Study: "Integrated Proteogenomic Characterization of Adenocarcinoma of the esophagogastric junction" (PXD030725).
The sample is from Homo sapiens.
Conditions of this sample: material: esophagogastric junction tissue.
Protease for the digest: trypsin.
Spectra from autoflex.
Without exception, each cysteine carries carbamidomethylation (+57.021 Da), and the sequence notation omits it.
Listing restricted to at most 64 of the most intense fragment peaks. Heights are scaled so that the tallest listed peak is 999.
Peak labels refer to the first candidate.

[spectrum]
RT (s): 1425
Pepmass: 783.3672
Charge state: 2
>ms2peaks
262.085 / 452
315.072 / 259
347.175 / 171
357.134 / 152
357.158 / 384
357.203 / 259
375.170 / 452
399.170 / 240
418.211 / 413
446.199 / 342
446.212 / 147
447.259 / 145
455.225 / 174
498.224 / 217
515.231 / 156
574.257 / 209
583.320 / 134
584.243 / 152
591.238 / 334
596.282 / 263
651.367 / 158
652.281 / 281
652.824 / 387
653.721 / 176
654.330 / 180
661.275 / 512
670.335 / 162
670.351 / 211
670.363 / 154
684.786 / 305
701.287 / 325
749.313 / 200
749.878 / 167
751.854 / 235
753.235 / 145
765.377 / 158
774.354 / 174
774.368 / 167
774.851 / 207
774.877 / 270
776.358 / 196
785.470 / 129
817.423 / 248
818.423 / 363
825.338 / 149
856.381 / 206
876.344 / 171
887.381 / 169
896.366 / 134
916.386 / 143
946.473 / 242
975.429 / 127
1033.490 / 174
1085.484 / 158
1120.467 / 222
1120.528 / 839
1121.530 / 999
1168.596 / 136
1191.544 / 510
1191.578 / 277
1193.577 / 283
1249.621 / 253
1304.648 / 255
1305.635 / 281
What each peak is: y5 at 583.32; y6 at 670.35; y7 at 817.42; y8 at 946.47; y9 at 1033.49; y10 at 1120.53; y11 at 1191.58; y11++ at 596.28; y12 at 1304.65; y12++ at 652.82; b2 at 262.09; b3 at 375.17; b4 at 446.21; b7 at 749.31; b8 at 896.37; b10 at 1120.47; b3-H2O at 357.16; b5-H2O at 515.23; a3 at 347.18; a4 at 418.21; prec-H2O++ at 774.37; prec-NH3++ at 774.85; y10 isotope at 1121.53
Candidates, best first: {"CTLASSEFSHEAVK": "99%"}
PTMs: only the fixed ones | Formula: C66H104N18O24S | Theoretical neutral mass: 1564.7192 Da | Matched intensity: 44% | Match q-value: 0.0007 | Stretches of unproven order: C1-T2, E11-K14